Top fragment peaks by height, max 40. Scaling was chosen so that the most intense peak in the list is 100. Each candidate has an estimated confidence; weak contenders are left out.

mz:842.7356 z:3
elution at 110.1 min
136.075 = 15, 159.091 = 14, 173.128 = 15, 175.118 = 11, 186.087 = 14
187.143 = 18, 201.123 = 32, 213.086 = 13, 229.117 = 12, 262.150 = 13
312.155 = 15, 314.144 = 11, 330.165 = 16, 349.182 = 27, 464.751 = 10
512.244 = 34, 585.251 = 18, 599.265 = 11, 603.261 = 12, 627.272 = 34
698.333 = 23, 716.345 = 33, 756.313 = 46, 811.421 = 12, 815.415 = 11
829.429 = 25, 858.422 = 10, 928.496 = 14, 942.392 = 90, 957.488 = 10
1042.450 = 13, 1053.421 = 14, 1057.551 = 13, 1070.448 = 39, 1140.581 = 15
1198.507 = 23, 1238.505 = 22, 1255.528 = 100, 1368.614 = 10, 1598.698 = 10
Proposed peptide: ISADETVLVETIGQQWEDYSSR (almost certain)
Modified residues: none
Theoretical neutral mass: 2525.1922 Da
Share of listed intensity explained: 85%
Protein match: Uncharacterized protein (NVIE_017570, A0A060HLC3)
Residues: 156-177
Neutral mass: 2525.185 Da
Stretches of unproven order: I1-S2, A3-V7, E10-T11
Fragment annotation:
136.08 imm(Y)
159.09 imm(W)
173.13 a(2)
175.12 y(1)
186.09 int GQ
201.12 b(2)
229.12 int VE
262.15 y(2)
312.16 int ETV-H2O
314.14 int GQQ
330.17 int ETV
349.18 y(3)
512.24 y(4)
599.27 b(6)-H2O
627.27 y(5)
698.33 b(7)-H2O
716.35 b(7)
756.31 y(6)
811.42 b(8)-H2O
829.43 b(8)
928.50 b(9)
942.39 y(7)
1053.42 y(8)-NH3
1070.45 y(8)
1140.58 b(11)-H2O
1198.51 y(9)
1238.51 y(10)-NH3
1255.53 y(10)
1368.61 y(11)
1598.70 y(13)

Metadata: Species: Nitrososphaera viennensis EN76. Cleaved with trypsin. Fragmentation: HCD; instrument: Q Exactive HF.